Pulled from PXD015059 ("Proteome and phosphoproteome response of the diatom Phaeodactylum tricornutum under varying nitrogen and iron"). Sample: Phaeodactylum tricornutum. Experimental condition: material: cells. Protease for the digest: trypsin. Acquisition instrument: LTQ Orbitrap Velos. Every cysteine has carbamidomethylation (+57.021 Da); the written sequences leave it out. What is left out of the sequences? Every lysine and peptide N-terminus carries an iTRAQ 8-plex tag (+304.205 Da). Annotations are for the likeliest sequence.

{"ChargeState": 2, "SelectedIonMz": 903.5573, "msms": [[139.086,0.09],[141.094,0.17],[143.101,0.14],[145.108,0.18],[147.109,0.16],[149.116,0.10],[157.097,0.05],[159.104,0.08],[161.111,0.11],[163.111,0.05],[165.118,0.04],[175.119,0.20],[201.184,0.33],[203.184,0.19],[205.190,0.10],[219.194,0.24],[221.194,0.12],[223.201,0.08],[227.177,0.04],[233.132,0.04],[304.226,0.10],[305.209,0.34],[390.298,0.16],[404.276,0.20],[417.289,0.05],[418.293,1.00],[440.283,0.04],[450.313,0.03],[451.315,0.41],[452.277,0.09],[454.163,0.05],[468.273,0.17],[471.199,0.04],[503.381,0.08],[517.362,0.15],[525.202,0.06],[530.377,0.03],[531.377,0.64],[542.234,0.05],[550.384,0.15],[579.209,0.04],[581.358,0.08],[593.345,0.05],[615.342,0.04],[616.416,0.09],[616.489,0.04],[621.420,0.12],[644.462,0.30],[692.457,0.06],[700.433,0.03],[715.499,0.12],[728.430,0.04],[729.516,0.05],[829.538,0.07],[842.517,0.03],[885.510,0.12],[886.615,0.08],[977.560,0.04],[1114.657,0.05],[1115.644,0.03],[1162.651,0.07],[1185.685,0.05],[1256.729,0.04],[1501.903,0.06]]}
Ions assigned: 418.293 is b1, 531.377 is b2, 451.315 is y1, 305.209 is tag ion, 644.462 is b3, 390.298 is a1, 550.384 is y2, 715.499 is b4, 621.420 is y3, 503.381 is a2, 829.538 is b5, 1162.651 is y9, 692.457 is y4, 1185.685 is b9, 1114.657 is b8, 1256.729 is b10, 977.560 is y7
Proposed peptides:
  ILIANNGNAAVK	0.99
Chemical formula: C66[13C]14H140N22[15N]2O22; Precursor error: +0.9 ppm; Explained intensity: 46%; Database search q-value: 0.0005; Protein match: biotin carboxylase (PTTT1_LOCUS32699, A0A8J9T785); Precursor neutral mass: 1805.100 Da; Order not shown by the fragments: N6-N8